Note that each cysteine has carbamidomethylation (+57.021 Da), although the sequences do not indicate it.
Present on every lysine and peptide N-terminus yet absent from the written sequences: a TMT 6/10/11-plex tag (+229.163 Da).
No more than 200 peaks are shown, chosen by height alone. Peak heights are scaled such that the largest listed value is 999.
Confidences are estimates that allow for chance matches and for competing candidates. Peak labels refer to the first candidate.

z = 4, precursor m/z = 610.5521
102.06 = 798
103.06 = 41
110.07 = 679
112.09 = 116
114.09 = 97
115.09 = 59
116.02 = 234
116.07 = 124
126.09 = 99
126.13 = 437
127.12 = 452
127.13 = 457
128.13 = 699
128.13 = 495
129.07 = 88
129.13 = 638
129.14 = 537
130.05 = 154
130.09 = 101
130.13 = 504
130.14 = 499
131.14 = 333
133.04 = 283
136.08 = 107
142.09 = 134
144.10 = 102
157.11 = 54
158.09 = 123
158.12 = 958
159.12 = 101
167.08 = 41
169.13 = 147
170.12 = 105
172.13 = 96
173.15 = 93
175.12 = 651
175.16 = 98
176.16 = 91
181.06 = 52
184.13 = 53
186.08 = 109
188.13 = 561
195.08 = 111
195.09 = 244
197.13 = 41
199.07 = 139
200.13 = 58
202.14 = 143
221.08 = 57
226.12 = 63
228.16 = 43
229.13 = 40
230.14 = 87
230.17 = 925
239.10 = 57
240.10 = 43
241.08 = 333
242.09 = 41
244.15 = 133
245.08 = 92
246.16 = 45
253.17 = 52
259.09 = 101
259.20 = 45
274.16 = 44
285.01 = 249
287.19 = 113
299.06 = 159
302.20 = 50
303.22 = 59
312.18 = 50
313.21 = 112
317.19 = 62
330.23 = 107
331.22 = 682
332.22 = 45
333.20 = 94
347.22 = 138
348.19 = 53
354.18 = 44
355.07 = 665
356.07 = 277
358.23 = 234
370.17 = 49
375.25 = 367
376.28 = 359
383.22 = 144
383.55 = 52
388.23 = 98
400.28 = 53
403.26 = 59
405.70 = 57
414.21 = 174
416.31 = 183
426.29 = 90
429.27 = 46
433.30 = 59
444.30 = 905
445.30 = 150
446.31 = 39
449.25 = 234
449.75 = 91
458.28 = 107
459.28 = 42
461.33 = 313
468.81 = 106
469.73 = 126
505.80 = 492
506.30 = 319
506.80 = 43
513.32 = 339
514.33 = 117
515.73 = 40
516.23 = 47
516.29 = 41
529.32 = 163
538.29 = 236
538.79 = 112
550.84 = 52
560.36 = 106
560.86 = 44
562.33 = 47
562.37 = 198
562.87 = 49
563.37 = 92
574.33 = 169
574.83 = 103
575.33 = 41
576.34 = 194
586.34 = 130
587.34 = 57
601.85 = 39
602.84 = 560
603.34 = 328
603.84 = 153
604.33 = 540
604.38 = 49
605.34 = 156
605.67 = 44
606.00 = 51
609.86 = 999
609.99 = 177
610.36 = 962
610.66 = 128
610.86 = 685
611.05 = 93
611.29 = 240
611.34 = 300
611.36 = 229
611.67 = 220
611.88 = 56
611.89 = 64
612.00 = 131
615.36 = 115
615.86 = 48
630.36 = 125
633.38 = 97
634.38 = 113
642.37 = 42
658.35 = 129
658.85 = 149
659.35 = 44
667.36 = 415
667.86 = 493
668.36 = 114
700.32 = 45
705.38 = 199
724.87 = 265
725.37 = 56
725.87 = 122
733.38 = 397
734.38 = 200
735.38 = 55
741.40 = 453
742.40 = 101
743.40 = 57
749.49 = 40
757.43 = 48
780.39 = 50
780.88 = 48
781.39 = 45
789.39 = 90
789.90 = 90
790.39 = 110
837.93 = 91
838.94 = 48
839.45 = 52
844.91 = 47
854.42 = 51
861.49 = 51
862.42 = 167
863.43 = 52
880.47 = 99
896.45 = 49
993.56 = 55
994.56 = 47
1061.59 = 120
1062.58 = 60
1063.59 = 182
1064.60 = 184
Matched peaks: y1 (175.12), y2 (246.16), y3 (317.19), y4 (388.23), y5 (516.29), y7 (741.40), y8++ (449.25), y9++ (505.80), y10++ (574.33), y10+++ (383.22), y11++ (602.84), y12++ (667.36), y13++ (724.87), y14++ (789.39), b1 (331.22), b2 (444.30), b3 (604.33), b4 (733.38), b5 (862.42), y1-H2O (157.11), y1-NH3 (158.09), y2-NH3 (229.13), y8-NH3 (880.47), y9-NH3 (993.56), y12-H2O++ (658.35), y14-H2O++ (780.39), y15-H2O++ (844.91), b2-H2O (426.29), a1 (303.22), a2 (416.31), a3 (576.34), a4 (705.38), int(PQQ) (354.18), imm(E) (102.06), imm(H) (110.07), imm(R-NH3) (112.09), imm(C(cam)) (133.04), whole tag (230.17), reporter (126.13), reporter (127.12), reporter (127.13), reporter (128.13), reporter (128.13), reporter (129.13), reporter (129.14), reporter (130.13), reporter (130.14), reporter (131.14), imm(E) 13C (103.06), b1 13C (332.22), y10+++ 13C (383.55), b2 13C (445.30), b2 13C2 (446.31), y8++ 13C (449.75), y9++ 13C (506.30), y9++ 13C2 (506.80), y10++ 13C (574.83), y10++ 13C2 (575.33), y11++ 13C (603.34), y11++ 13C2 (603.84), b3 13C (605.34), y12-H2O++ 13C (658.85), y12-H2O++ 13C2 (659.35), y12++ 13C (667.86), y12++ 13C2 (668.36), y13++ 13C (725.37), b4 13C (734.38), b4 13C2 (735.38), y7 13C (742.40), y7 13C2 (743.40), y14-H2O++ 13C (780.88), y14-H2O++ 13C2 (781.39), y14++ 13C (789.90), y14++ 13C2 (790.39), b5 13C (863.43), y9-NH3 13C (994.56)
Call: TLCEEEDEGHIRPQQAAAR [high, 99%]
Modifications: only the fixed ones | Molecular formula: C97[13C]4H164N31[15N]O36S | Mass error: -0.7 ppm | Explained intensity: 51% | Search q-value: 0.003 | Protein match: EH domain-binding protein 1-like protein 1 (Ehbp1l1, Q99MS7) | Protein positions: 219-237 | Species: Mus musculus

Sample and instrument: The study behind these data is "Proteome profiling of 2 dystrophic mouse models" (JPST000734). The sample derives from Mus musculus. The sample: strain: C57BL/6 background; material: tibialis anterior muscle; health: mixed: healthy and Duchenne muscular dystrophy models; multiplexed genotypes: wild type, mdx, mdx52 (3 mice each); fraction: IEF fraction 59. The protease used was trypsin. Spectra were recorded on Q Exactive using HCD fragmentation.